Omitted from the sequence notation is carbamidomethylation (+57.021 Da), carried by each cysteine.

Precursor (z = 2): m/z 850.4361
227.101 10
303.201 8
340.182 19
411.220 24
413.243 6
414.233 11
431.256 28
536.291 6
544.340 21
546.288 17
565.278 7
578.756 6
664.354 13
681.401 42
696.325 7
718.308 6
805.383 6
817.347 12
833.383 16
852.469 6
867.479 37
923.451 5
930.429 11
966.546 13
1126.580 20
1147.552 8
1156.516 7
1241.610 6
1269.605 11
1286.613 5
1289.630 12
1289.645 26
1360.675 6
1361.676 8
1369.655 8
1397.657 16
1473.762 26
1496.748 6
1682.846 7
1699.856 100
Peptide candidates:
1. PELAYCVWHIQVGK (very high, 99%)
Modified residues: only the fixed ones; Elemental formula: C79H118N20O20S; Monoisotopic mass: 1698.8552 Da; Cleavages seen: 11 of 13; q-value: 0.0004; Measured neutral mass: 1698.858 Da; Termini: one end was not made by the enzyme; Order not fixed by the main ion series: P1-E2, G13-K14
Fragment ions: [(227.101, "b_2"), (303.201, "y_3"), (340.182, "b_3"), (411.220, "b_4"), (414.233, "y_4-NH3"), (431.256, "y_4"), (536.291, "internal VWHI"), (544.340, "y_5"), (578.756, "b_9^2+"), (681.401, "y_6"), (805.383, "a_7"), (833.383, "b_7"), (867.479, "y_7"), (966.546, "y_8"), (1126.580, "y_9"), (1156.516, "b_9"), (1241.610, "a_10"), (1269.605, "b_10"), (1289.645, "y_10"), (1360.675, "y_11"), (1361.676, "y_11 isotope"), (1397.657, "b_11"), (1473.762, "y_12"), (1496.748, "b_12"), (1699.856, "precursor")]

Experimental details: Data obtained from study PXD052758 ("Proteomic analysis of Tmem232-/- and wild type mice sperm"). The specimen is from Mus musculus. Experimental condition: material: sperm from caudal epididymis; time: 8 weeks old; multiplexed genotypes: Tmem232 knockout and wild type. For digestion, trypsin was used. Instrument: timsTOF Pro. Processing: isotope clusters collapsed and converted to charge 1; other peaks left as measured.